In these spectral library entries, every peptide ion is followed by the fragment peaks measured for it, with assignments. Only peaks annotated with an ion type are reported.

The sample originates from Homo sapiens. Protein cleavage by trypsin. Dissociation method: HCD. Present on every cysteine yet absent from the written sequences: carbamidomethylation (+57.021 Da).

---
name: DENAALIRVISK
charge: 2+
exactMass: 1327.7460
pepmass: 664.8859
peak_list:
  129.102: 274  # y1-H2O
  130.086: 196  # y1-NH3
  147.113: 411  # y1
  158.093: 92  # int NA-CO
  186.087: 184  # int NA
  216.136: 103  # y2-H2O
  217.082: 861  # a2
  234.145: 802  # y2
  245.077: 925  # b2
  257.127: 93  # int NAA
  341.111: 75  # b3-H2O
  347.233: 112  # y3
  359.120: 992  # b3
  430.157: 592  # b4
  442.238: 169  # b8(2+)
  446.305: 76  # y4
  450.313: 102  # y8(2+)
  484.173: 103  # b5-NH3
  485.832: 111  # y9(2+)
  501.196: 266  # b5
  542.847: 446  # y10(2+)
  602.400: 313  # y5
  607.372: 177  # y11(2+)
  614.285: 105  # b6
  655.883: 138  # parent-H2O(2+)
  656.369: 426  # parent-NH3(2+)
  715.484: 552  # y6
  828.568: 747  # y7
  899.603: 999  # y8
  965.524: 80  # b9-NH3
  970.638: 477  # y9
  982.534: 243  # b9
  1067.667: 152  # y10-NH3
  1084.682: 410  # y10
Chance of being right: 0.90

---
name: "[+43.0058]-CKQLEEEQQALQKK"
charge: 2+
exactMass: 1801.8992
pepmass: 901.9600
peak_list:
  129.102: 999  # y1-H2O
  133.043: 171  # C(cam) immonium
  275.207: 226  # y2
  315.113: 228  # b2-NH3
  332.138: 412  # b2
  403.267: 202  # y3
  443.173: 592  # b3-NH3
  460.199: 504  # b3
  516.353: 438  # y4
  587.388: 232  # y5
  715.455: 150  # y6
  826.478: 124  # y7-NH3
  843.511: 212  # y7
  893.446: 564  # parent-NH3(2+)
  972.537: 193  # y8
  1101.586: 731  # y9
  1230.618: 915  # y10
  1343.733: 768  # y11
  1454.747: 403  # y12-NH3
  1471.771: 215  # y12
  1472.763: 228  # y12 13C
Chance of being right: 0.99

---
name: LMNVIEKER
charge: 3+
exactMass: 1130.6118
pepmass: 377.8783
peak_list:
  158.093: 15  # y1-NH3
  175.120: 145  # y1
  186.124: 372  # int NV-CO
  214.120: 161  # int NV
  217.138: 295  # a2
  218.096: 16  # int MN-CO
  245.133: 68  # b2
  246.091: 455  # int MN
  272.148: 16  # y4-H2O(2+)
  304.163: 63  # y2
  327.204: 32  # int NVI
  337.696: 104  # y5(2+)
  345.160: 177  # int MNV
  359.176: 49  # b3
  387.230: 156  # y6(2+)
  432.258: 194  # y3
  435.739: 72  # y7-NH3(2+)
  444.253: 385  # y7(2+)
  458.246: 56  # b4
  501.262: 59  # y8-NH3(2+)
  509.773: 699  # y8(2+)
  543.291: 48  # y4-H2O
  561.301: 567  # y4
  657.361: 42  # y5-NH3
  674.385: 999  # y5
  773.454: 346  # y6
  870.467: 34  # y7-NH3
  887.497: 157  # y7
Chance of being right: 0.99

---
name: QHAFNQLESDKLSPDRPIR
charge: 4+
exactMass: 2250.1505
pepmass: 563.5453
peak_list:
  110.071: 59  # H immonium
  120.081: 114  # F immonium
  175.119: 121  # y1
  243.108: 70  # int NQ
  248.114: 149  # b2-H2O
  249.097: 471  # b2-NH3
  266.124: 69  # b2
  271.181: 163  # y4(2+)
  290.634: 60  # b5-H2O(2+)
  291.130: 64  # b5-NH3(2+)
  299.641: 118  # b5(2+)
  319.151: 77  # b3-H2O
  320.134: 219  # b3-NH3
  354.663: 160  # b6-H2O(2+)
  355.157: 108  # b6-NH3(2+)
  385.254: 85  # y3
  420.738: 153  # y7(2+)
  428.573: 144  # y11(3+)
  466.221: 67  # b4-H2O
  467.206: 91  # b4-NH3
  477.280: 198  # y8(2+)
  541.326: 438  # y9(2+)
  559.043: 365  # parent-H2O(4+)
  559.291: 808  # parent-NH3(4+)
  559.540: 860  # parent-NH3(4+) 13C
  580.259: 102  # b5-H2O
  581.245: 146  # b5-NH3
  589.983: 55  # y15(3+)
  598.268: 115  # b5
  598.840: 155  # y10(2+)
  639.005: 125  # y16(3+)
  642.356: 762  # y11(2+)
  662.685: 196  # y17(3+)
  697.871: 285  # y12-H2O(2+)
  706.877: 999  # y12(2+)
  709.308: 291  # b6-NH3
  726.331: 96  # b6
  736.410: 61  # y6-NH3
  754.911: 59  # y13-NH3(2+)
  763.420: 415  # y13(2+)
  818.931: 81  # y14-NH3(2+)
  823.436: 65  # y7-NH3
  827.449: 66  # y14(2+)
  827.948: 82  # y14(2+) 13C
  884.472: 122  # y15(2+)
Chance of being right: 0.99

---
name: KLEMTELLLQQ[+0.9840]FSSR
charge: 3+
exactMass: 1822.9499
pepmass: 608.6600
peak_list:
  120.081: 129  # F immonium
  158.093: 48  # y1-NH3
  175.119: 53  # y1
  199.181: 35  # int LL-CO
  227.174: 22  # int LL
  242.150: 159  # int LQ
  243.132: 21  # int LE
  258.108: 29  # int QQ[+0.9840]
  262.152: 54  # y2
  349.184: 193  # y3
  357.677: 26  # b6-H2O(2+)
  368.175: 153  # y6-H2O(2+)
  496.251: 543  # y4
  625.293: 758  # y5
  732.358: 319  # b6
  735.347: 93  # y6-H2O
  736.327: 256  # y6-NH3
  753.351: 999  # y6
  827.435: 54  # b7-H2O
  845.444: 668  # b7
  849.409: 30  # y7-NH3
  866.438: 391  # y7
  940.516: 44  # b8-H2O
  958.529: 606  # b8
  979.522: 104  # y8
  1071.613: 102  # b9
Chance of being right: 0.99